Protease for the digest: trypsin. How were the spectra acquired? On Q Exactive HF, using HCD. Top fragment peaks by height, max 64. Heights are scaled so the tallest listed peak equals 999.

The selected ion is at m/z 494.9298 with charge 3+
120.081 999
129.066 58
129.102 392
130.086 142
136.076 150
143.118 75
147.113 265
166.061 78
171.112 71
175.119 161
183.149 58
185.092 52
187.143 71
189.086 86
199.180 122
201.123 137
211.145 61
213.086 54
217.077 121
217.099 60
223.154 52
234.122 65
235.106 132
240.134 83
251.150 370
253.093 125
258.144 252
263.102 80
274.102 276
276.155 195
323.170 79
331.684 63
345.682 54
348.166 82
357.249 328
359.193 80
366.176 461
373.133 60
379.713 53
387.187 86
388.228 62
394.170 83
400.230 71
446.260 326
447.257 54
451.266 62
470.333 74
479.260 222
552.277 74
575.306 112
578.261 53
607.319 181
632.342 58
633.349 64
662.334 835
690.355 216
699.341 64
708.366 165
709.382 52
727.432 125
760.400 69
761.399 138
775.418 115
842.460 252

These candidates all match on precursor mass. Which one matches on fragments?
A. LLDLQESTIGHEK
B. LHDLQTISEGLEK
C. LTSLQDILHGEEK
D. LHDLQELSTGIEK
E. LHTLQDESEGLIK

LHDLQTISEGLEK (B). Number of matched b and y ions: 2 for A, 12 for B, 2 for C, 8 for D and 5 for E.

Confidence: 99%
Matched peaks: 147.113 is y1; 276.155 is y2; 446.260 is y4; 575.306 is y5; 662.334 is y6; 775.418 is y7; 251.150 is b2; 366.176 is b3; 479.260 is b4; 240.134 is b4(2+); 607.319 is b5; 708.366 is b6; 129.102 is y1-H2O; 130.086 is y1-NH3; 258.144 is y2-H2O; 348.166 is b3-H2O; 690.355 is b6-H2O; 345.682 is b6-H2O(2+); 223.154 is a2; 451.266 is a4; 143.118 is internal GL-CO; 171.112 is internal GL; 201.123 is internal IS; 253.093 is internal HD; 274.102 is internal SEG; 387.187 is internal ISEG